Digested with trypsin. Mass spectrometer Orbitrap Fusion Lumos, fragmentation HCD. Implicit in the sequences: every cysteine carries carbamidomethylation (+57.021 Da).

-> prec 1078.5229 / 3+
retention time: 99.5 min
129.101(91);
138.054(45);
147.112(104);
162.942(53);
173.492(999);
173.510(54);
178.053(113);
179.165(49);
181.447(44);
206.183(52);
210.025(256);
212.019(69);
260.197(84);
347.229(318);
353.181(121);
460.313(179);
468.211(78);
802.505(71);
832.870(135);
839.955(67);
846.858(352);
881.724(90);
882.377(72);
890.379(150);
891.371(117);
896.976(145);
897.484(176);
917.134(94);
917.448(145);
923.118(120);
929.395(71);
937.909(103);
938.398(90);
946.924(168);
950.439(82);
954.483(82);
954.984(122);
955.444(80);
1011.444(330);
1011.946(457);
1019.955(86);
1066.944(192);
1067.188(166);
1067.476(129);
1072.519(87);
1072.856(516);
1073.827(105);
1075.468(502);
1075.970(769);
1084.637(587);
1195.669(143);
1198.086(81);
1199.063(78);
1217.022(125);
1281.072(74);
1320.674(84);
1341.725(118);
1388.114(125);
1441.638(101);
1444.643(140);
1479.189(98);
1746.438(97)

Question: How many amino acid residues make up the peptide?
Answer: Number of residues: 29.

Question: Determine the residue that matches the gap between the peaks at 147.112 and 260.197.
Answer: The observed gap, 113.085, agrees with the residue mass of leucine or isoleucine (L/I), 113.084.

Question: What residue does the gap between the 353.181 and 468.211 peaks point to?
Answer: A gap of 115.030 fits aspartate (D), residue mass 115.027.

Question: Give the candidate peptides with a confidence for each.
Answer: [Gln->pyro-Glu]-QLQDQDKDKEDDGGHSLEQPGQQTLISLK
Match confidence: 0.99
Could also be: none in contention

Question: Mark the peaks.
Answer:
b19++ M+1	1075.970
y10	1084.637
prec-NH3+++	1072.856
b19++	1075.468
b18++ M+1	1011.946
b15++	846.858
b18++	1011.444
y3	347.229
b19-NH3++	1066.944
y4	460.313
y17++ M+1	897.484
b17++	946.924
b16++	890.379
y17++	896.976
y11-NH3	1195.669
y18++ M+1	954.984
b3	353.181
y12	1341.725
y1	147.112
b17-H2O++	937.909
b27-NH3++	1479.189
y1-H2O	129.101
b17-NH3++	938.398
prec-H2O+++	1072.519
y2	260.197
y18++	954.483
y22++	1198.086
b4	468.211
y7	802.505
y15++	839.955

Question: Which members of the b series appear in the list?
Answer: b3, b4, b15, b16, b17, b18 and b19.

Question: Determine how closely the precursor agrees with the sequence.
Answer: The calculated value is m/z 1078.5234, and the resulting error is -0.5 ppm.